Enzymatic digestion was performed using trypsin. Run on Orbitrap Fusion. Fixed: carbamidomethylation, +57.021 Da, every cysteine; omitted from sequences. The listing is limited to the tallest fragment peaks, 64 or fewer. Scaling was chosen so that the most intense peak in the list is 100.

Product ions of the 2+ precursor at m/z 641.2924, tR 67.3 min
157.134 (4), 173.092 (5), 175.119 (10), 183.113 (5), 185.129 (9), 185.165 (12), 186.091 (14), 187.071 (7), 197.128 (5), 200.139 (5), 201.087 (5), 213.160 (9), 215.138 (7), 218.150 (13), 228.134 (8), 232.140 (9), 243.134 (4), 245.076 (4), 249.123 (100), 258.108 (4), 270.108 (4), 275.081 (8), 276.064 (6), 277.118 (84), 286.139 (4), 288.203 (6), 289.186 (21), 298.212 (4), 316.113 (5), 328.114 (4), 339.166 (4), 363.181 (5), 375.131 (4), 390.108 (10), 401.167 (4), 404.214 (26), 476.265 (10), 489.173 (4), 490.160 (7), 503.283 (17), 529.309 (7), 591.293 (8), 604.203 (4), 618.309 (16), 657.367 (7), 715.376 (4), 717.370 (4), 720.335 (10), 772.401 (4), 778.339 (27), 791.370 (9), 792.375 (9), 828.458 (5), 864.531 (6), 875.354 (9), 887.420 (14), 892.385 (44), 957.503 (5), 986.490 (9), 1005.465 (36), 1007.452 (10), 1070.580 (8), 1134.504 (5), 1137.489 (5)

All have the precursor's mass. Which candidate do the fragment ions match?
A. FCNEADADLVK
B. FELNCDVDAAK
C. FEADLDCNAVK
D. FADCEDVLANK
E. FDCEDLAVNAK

Option: B; peptide: FELNCDVDAAK. A count of matched b and y ions gives 1 for A, 10 for B, 4 for C, 1 for D and 2 for E.

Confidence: 0.99
Peaks accounted for:
218.150 y2 +AK
289.186 y3 +A
404.214 y4 +D
503.283 y5 +V
618.309 y6 +D
778.339 y7 +C
892.385 y8 +N
1005.465 y9 +L
1134.504 y10 +E
277.118 b2 +FE
200.139 y2-18
875.354 y8-17
249.123 a2
187.071 internal DA
215.138 internal EL-28
228.134 internal LN
243.134 internal EL
258.108 internal DAA
275.081 internal NC
276.064 internal CD
286.139 internal VDA
375.131 internal CDV
390.108 internal NCD
401.167 internal DVDA
489.173 internal NCDV
490.160 internal CDVD
Probable co-eluting peptide: AAEDTAEDLMGR (2+), giving y1 175.119, y2 232.140, y3 363.181, y4 476.265, y5 591.293, y6 720.335, y7 791.370, y9 1007.452